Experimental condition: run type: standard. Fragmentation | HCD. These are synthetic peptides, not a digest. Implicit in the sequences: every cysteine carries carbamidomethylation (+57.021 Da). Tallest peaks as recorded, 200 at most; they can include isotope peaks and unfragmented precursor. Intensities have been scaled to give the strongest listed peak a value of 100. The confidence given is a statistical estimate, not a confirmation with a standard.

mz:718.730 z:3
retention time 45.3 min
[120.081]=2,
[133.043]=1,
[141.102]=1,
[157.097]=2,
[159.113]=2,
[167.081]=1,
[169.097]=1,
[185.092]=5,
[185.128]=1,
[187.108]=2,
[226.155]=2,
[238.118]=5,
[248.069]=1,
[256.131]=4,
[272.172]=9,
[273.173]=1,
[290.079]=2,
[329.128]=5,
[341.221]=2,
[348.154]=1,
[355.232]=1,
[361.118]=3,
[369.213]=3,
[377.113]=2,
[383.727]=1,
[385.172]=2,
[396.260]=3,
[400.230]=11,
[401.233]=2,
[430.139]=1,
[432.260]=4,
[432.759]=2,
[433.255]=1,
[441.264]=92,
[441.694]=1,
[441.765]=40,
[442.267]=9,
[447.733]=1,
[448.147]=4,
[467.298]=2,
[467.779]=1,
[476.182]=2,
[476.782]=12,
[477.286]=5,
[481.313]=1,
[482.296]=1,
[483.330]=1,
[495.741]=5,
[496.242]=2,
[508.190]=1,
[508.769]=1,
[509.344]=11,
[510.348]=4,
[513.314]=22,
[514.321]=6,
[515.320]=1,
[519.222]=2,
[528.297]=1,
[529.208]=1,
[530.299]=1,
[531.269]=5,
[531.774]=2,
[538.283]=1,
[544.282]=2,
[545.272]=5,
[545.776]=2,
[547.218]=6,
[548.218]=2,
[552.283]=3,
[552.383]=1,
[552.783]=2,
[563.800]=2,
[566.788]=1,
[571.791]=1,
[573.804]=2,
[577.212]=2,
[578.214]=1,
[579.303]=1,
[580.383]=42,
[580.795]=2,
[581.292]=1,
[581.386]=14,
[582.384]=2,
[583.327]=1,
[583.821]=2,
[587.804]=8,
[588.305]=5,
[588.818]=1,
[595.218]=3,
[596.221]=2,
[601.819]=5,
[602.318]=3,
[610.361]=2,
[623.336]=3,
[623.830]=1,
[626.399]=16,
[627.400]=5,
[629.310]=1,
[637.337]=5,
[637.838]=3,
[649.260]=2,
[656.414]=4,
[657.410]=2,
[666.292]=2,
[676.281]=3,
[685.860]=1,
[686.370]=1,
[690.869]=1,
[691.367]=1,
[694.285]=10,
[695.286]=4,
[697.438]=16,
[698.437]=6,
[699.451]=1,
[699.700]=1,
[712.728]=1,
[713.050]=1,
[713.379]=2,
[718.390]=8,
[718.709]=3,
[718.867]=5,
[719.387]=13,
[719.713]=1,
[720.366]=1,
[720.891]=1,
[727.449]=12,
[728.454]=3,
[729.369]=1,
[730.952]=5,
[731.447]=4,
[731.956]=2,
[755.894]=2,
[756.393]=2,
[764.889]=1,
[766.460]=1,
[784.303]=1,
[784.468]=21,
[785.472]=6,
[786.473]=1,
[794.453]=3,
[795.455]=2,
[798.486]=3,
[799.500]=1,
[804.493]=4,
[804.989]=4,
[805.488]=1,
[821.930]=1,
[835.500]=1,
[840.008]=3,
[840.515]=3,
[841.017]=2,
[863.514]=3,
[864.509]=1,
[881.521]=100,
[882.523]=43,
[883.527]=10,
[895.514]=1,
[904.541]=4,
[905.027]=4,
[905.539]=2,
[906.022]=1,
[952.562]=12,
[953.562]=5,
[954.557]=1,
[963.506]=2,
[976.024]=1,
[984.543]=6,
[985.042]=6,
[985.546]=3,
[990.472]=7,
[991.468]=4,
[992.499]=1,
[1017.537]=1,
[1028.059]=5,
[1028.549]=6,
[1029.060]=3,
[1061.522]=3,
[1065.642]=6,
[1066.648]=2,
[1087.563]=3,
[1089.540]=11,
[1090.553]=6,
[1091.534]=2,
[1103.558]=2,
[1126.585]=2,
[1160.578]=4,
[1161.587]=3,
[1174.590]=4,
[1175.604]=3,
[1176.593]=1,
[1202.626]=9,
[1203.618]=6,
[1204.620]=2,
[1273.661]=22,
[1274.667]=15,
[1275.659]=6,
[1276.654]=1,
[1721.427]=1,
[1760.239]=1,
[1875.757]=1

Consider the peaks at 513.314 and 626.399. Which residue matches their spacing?
For a gap of 113.085, the match is leucine or isoleucine (L/I), with residue mass 113.084.

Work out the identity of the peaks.
272.17 (y2), 400.23 (y3), 513.31 (y4), 626.40 (y5), 697.44 (y6), 784.47 (y7), 881.52 (y8), 441.26 (y8++), 952.56 (y9), 476.78 (y9++), 1065.64 (y10), 730.95 (y14++), 804.49 (y15++), 840.01 (y16++), 984.54 (y18++), 1028.06 (y19++), 187.11 (b2), 476.18 (b4), 547.22 (b5), 694.29 (b6), 990.47 (b9), 495.74 (b9++), 1089.54 (b10), 545.27 (b10++), 1202.63 (b11), 601.82 (b11++), 1273.66 (b12), 637.34 (b12++), 685.86 (b13++), 764.89 (b15++), 766.46 (y7-H2O), 863.51 (y8-H2O), 432.26 (y8-H2O++), 467.78 (y9-H2O++), 895.51 (y17-H2O++), 976.02 (y18-NH3++), 169.10 (b2-H2O), 329.13 (b3-H2O), 529.21 (b5-H2O), 676.28 (b6-H2O), 720.37 (b14-H2O++), 755.89 (b15-H2O++), 159.11 (a2), 519.22 (a5), 666.29 (a6), 712.73 (precursor-H2O+++), 713.05 (precursor-NH3+++), 157.10 (internal-PS-CO), 167.08 (internal-PS-H2O), 185.09 (internal-PS), 185.13 (internal-LA), 226.16 (internal-PK), 238.12 (internal-APS-H2O), 248.07 (internal-SC), 256.13 (internal-APS), 290.08 (internal-CE), 348.15 (internal-EAF), 355.23 (internal-ILQ), 361.12 (internal-CEA), 369.21 (internal-LAPS), 377.11 (internal-SCE), 396.26 (internal-PKAV), 448.15 (internal-SCEA), 482.30 (internal-PSAIL), 508.19 (internal-CEAF), 509.34 (internal-PKAVL), 580.38 (internal-PKAVLA), 610.36 (internal-PSAILQ), 120.08 (immonium F), 133.04 (immonium C(cam)), 273.17 (y2 13C), 401.23 (y3 13C), 432.76 (y8-H2O++ 13C), 441.77 (y8++ 13C), 442.27 (y8++ 13C2), 477.29 (y9++ 13C), 496.24 (b9++ 13C), 510.35 (internal-PKAVL 13C), 514.32 (y4 13C), 515.32 (y4 13C2), 545.78 (b10++ 13C), 548.22 (b5 13C), 581.39 (internal-PKAVLA 13C), 602.32 (b11++ 13C), 627.40 (y5 13C), 637.84 (b12++ 13C), 695.29 (b6 13C), 698.44 (y6 13C), 713.38 (precursor-NH3+++ 13C), 731.45 (y14++ 13C), 756.39 (b15-H2O++ 13C), 785.47 (y7 13C), 786.47 (y7 13C2), 804.99 (y15++ 13C), 805.49 (y15++ 13C2), 840.52 (y16++ 13C), 841.02 (y16++ 13C2), 882.52 (y8 13C), 883.53 (y8 13C2), 953.56 (y9 13C), 954.56 (y9 13C2), 985.04 (y18++ 13C), 985.55 (y18++ 13C2), 991.47 (b9 13C), 1066.65 (y10 13C), 1090.55 (b10 13C), 1274.67 (b12 13C), 1275.66 (b12 13C2), 1276.65 (b12 13C3)

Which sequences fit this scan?
VSCEAFPKAVLAPSAILQPR (99%)

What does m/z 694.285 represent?
It is b6 at m/z 694.285: the first 6 residues (VSCEAF), charge 1+.

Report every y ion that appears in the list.
y2, y3, y4, y5, y6, y7, y8, y9, y10, y14, y15, y16, y18 and y19.

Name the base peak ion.
The signal at m/z 881.521 corresponds to y8, namely the last 8 residues (PSAILQPR), charge 1+.

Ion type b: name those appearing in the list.
b2, b4, b5, b6, b9, b10, b11, b12, b13 and b15.